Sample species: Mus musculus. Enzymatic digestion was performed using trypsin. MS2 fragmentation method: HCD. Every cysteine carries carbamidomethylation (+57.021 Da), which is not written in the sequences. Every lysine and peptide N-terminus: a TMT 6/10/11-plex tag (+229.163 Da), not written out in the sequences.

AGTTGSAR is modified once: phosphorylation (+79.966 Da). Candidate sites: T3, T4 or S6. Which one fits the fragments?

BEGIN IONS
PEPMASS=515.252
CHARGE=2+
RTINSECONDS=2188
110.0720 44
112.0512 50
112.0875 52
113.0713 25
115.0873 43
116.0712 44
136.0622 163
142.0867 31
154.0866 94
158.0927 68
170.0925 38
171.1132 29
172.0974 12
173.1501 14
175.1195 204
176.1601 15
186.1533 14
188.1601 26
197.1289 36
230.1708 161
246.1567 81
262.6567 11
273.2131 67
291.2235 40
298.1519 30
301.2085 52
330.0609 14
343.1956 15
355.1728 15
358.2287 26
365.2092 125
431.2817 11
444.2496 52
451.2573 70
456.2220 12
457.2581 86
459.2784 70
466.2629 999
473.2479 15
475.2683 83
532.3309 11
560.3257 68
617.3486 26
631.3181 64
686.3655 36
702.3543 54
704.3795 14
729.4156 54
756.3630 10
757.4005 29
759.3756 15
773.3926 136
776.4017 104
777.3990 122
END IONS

The peptide is AGTTGS(ph)AR; the site is S6. Ion evidence (b4 at 560.3257 and b5 at 617.3486) fits S6, not T4. b3 at 459.2784, b4 at 560.3257 and b5 at 617.3486: consistent with S6, not with T3.

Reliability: strong
Also possible: AGTT(ph)GSAR: very weak
Explained peaks (best match): 175.1195 -> y1, 246.1567 -> y2, 301.2085 -> b1, 358.2287 -> b2, 459.2784 -> b3, 560.3257 -> b4, 617.3486 -> b5, 158.0927 -> y1-17, 473.2479 -> y5-98, 631.3181 -> y7-98, 686.3655 -> b6-98, 757.4005 -> b7-98, 273.2131 -> a1, 431.2817 -> a3, 532.3309 -> a4, 466.2629 -> precursor-98(2+), 112.0875 -> immonium R-17, 230.1708 -> whole tag